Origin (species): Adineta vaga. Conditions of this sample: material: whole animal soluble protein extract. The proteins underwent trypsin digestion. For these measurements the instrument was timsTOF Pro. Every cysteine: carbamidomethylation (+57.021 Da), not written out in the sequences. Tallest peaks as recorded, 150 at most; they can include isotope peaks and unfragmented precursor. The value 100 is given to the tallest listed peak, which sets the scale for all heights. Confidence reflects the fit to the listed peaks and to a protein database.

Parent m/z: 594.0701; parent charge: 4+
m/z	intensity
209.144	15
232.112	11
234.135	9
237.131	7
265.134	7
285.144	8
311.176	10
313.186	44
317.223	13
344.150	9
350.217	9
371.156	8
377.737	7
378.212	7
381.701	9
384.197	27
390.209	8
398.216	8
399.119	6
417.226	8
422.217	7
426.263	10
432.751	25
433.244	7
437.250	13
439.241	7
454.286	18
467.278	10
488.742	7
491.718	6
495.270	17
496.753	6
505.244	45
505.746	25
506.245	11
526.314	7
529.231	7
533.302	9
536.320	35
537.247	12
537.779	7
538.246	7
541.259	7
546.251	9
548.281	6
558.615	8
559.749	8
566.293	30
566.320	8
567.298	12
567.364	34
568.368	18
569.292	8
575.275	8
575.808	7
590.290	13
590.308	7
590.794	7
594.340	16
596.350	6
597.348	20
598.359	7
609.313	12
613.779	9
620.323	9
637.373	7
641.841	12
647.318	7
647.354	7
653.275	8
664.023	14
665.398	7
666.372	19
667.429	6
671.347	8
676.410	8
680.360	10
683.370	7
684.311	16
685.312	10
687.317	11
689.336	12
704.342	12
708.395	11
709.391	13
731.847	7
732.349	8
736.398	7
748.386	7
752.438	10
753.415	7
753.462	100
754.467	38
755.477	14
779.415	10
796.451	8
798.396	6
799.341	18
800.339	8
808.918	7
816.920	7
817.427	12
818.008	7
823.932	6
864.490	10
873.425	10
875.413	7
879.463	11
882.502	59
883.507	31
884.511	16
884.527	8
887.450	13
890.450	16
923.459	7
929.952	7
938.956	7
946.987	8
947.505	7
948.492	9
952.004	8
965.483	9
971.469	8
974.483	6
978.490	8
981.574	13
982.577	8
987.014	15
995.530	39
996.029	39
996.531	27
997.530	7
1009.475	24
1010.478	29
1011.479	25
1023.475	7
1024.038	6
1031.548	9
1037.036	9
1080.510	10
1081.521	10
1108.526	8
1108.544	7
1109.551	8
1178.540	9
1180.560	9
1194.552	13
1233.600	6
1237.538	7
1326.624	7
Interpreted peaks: no assignments
Candidate: not identified